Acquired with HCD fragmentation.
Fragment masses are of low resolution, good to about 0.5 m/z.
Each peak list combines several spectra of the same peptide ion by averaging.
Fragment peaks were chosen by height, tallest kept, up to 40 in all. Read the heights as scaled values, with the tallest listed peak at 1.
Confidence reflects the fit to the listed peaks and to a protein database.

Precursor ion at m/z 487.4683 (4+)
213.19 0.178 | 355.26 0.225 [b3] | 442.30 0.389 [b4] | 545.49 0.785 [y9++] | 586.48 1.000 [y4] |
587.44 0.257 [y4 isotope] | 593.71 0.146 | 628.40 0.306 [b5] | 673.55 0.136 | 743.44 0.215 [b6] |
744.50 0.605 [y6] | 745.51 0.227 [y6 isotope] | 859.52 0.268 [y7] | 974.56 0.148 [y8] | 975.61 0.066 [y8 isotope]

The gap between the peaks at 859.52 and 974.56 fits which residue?
A residue mass of 115.03, that of aspartate (D), matches the observed gap of 115.04.

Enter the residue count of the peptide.
16 residues long.

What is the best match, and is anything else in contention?
KPESWDDDDDGTWKPR
ID confidence: 0.99
Could also be: none

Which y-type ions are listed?
y4, y6, y7, y8 and y9.

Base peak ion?
That peak, m/z 586.48, is y4: the last 4 residues (WKPR), charge 1+.

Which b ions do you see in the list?
b3, b4, b5 and b6.